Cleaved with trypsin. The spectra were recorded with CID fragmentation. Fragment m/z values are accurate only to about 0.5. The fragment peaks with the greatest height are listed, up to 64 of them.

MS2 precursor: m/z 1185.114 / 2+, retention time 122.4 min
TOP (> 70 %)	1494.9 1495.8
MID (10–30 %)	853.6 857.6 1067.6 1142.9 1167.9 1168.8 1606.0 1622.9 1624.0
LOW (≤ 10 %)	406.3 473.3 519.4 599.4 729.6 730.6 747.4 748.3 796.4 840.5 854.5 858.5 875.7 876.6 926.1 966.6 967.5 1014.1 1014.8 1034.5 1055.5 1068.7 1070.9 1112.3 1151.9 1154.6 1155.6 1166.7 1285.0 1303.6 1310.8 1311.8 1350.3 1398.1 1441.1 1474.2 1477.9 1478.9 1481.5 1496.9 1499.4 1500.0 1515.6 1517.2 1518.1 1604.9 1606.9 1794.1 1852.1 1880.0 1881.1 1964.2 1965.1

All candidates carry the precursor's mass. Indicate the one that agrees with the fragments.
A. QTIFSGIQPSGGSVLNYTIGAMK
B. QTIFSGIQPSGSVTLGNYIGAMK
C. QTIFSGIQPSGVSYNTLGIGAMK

B, sequence QTIFSGIQPSGSVTLGNYIGAMK. b and y ions matched in the spectrum: 13 for A, 19 for B and 16 for C.

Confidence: 99%
Identified fragments: 406.3 -> y4+ | 473.3 -> b4-NH3+ | 519.4 -> y5+ | 729.6 -> b7-H2O+ | 747.4 -> b7+ | 796.4 -> y7+ | 853.6 -> y8+ | 854.5 -> y8+ isotope | 857.6 -> b8-H2O+ | 875.7 -> b8+ | 876.6 -> b8+ isotope | 966.6 -> y9+ | 967.5 -> y9+ isotope | 1014.1 -> y20++ | 1067.6 -> y10+ | 1068.7 -> y10+ isotope | 1070.9 -> y21++ | 1166.7 -> y11+ | 1310.8 -> y13+ | 1311.8 -> y13+ isotope | 1477.9 -> y15-NH3+ | 1478.9 -> y15-NH3+ isotope | 1494.9 -> y15+ | 1495.8 -> y15+ isotope | 1500.0 -> b15-NH3+ | 1604.9 -> y16-H2O+ | 1606.0 -> y16-NH3+ | 1606.9 -> y16-NH3+ isotope | 1622.9 -> y16+ | 1624.0 -> y16+ isotope | 1880.0 -> y19+ | 1881.1 -> y19+ isotope | 1964.2 -> b19+